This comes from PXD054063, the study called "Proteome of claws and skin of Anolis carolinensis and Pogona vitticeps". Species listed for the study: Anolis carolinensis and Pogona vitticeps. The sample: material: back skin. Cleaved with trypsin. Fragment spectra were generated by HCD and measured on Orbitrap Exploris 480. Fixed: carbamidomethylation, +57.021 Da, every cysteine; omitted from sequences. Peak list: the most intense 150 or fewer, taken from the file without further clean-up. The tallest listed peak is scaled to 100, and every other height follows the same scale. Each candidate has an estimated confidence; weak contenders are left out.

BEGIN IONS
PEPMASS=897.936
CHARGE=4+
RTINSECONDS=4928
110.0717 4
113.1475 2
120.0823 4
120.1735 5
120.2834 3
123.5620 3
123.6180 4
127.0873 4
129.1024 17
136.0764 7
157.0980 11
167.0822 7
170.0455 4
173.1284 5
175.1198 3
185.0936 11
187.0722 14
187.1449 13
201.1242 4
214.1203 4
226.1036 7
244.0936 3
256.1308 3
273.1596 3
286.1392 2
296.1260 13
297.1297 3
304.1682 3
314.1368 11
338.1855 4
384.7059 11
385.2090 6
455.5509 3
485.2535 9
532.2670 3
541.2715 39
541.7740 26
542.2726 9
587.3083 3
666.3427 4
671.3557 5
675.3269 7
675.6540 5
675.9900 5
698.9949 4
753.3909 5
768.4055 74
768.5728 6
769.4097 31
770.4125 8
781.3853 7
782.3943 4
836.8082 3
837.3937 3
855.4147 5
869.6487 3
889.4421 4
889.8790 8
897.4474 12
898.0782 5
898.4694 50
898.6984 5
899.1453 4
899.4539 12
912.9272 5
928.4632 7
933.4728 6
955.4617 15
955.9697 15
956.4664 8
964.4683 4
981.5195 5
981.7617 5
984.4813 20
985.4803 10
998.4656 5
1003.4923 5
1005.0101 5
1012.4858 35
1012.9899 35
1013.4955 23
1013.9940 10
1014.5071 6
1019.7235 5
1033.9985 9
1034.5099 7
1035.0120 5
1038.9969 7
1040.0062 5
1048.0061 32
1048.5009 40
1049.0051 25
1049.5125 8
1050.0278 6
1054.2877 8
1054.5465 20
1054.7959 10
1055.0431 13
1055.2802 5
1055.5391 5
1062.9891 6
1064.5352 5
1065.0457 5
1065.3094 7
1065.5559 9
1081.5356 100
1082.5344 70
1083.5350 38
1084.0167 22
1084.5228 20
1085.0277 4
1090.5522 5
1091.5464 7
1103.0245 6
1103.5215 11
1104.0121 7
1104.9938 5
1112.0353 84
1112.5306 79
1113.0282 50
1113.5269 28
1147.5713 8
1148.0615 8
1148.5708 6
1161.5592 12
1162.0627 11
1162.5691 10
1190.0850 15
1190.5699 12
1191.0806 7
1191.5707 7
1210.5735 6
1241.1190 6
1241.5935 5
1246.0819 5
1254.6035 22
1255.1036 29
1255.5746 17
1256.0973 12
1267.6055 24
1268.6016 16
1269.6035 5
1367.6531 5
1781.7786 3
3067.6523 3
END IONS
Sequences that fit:
1. VTGLTDGHFYEFRVSAENAAGVGEPSEPSVFYR - almost certain, 99%
Mods: none
Formula: C161H234N42O52
Calculated mass: 3587.6957 Da
Share of listed intensity explained: 71%
Bonds covered: 19 of 32
Measured neutral mass: 3587.715 Da
Interpreted peaks: 175.1198 -> y1 | 338.1855 -> y2 | 485.2535 -> y3 | 671.3557 -> y5 | 768.4055 -> y6 | 384.7059 -> y6++ | 984.4813 -> y8 | 1081.5356 -> y9 | 541.2715 -> y9++ | 1210.5735 -> y10 | 1267.6055 -> y11 | 201.1242 -> b2 | 587.3083 -> b6 | 781.3853 -> b8 | 928.4632 -> b9 | 1367.6531 -> b12 | 855.4147 -> b15++ | 955.4617 -> b17++ | 1012.4858 -> b18++ | 675.3269 -> b18+++ | 1048.0061 -> b19++ | 698.9949 -> b19+++ | 1112.0353 -> b21++ | 1161.5592 -> b22++ | 1190.0850 -> b23++ | 1254.6035 -> b24++ | 532.2670 -> y9-H2O++ | 1003.4923 -> b18-H2O++ | 1038.9969 -> b19-H2O++ | 1103.0245 -> b21-H2O++ | 1103.5215 -> b21-NH3++ | 1246.0819 -> b24-NH3++ | 173.1284 -> a2 | 753.3909 -> a8 | 129.1024 -> int. GV-CO | 157.0980 -> int. GV | 167.0822 -> int. PS-H2O | 185.0936 -> int. PS | 187.0722 -> int. GE | 214.1203 -> int. GVG | 244.0936 -> int. EN | 286.1392 -> int. VGE | 296.1260 -> int. EPS-H2O | 314.1368 -> int. EPS | 110.0717 -> imm H | 120.0823 -> imm F | 136.0764 -> imm Y | 297.1297 -> int. EPS-H2O M+1 | 385.2090 -> y6++ M+1 | 541.7740 -> y9++ M+1 | 542.2726 -> y9++ M+2 | 769.4097 -> y6 M+1 | 770.4125 -> y6 M+2 | 782.3943 -> b8 M+1 | 955.9697 -> b17++ M+1 | 956.4664 -> b17++ M+2 | 985.4803 -> y8 M+1 | 1012.9899 -> b18++ M+1 | 1013.4955 -> b18++ M+2 | 1013.9940 -> b18++ M+3 | 1048.5009 -> b19++ M+1 | 1049.0051 -> b19++ M+2 | 1049.5125 -> b19++ M+3 | 1082.5344 -> y9 M+1 | 1083.5350 -> y9 M+2 | 1112.5306 -> b21++ M+1 | 1113.0282 -> b21++ M+2 | 1113.5269 -> b21++ M+3 | 1162.0627 -> b22++ M+1 | 1162.5691 -> b22++ M+2 | 1255.1036 -> b24++ M+1 | 1268.6016 -> y11 M+1 | 1269.6035 -> y11 M+2